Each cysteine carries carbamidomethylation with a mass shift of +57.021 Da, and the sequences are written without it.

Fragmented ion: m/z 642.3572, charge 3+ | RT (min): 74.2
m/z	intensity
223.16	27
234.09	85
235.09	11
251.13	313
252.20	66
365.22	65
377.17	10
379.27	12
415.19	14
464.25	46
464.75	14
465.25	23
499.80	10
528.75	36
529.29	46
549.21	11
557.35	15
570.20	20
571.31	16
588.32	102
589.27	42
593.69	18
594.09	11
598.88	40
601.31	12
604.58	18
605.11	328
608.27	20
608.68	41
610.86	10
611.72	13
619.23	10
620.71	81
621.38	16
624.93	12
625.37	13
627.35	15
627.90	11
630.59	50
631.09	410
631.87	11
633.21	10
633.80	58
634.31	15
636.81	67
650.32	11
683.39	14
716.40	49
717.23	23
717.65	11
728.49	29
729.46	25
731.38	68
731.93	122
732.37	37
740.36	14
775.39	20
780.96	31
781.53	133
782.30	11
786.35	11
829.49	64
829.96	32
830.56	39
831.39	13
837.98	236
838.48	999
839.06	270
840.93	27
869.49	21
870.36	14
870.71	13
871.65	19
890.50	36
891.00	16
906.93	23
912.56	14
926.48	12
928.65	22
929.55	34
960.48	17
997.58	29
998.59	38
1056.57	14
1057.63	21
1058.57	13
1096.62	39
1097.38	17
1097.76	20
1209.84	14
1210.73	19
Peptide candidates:
  LHNVYLEGAVLKPNMVK	near certain
Intensity explained: 33%
Bond coverage: 8 of 16
Protein's organism: Prymnesium parvum
Observed mass: 1924.050 Da
Order taken from the database: L1-H2, Y5-E7, G8-A9, P13-K17
Matched peaks: y5 at 588.32, y6 at 716.40, y7 at 829.49, y8 at 928.65, y10(2+) at 528.75, y13(2+) at 731.38, y14(2+) at 780.96, y15(2+) at 837.98, b2 at 251.13, b3 at 365.22, b4 at 464.25, b7 at 869.49, b9 at 997.58, b10 at 1096.62, b2-NH3 at 234.09, a2 at 223.16, b11(2+) or y16(3+) at 605.11, y5+i at 589.27, y6+i at 717.23, b7+i at 870.36

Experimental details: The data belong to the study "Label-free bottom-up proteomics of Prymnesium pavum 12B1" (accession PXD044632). Sample source (organism): Prymnesium parvum. The sample: strain: 12B1; material: lyophilized cell pellet; extract: tryptic peptides (urea/SDS lysate). Peptides were produced with trypsin as the protease. Instrument: Orbitrap Fusion (fragmentation by CID). MS2 resolution: low (0.5 m/z tolerance).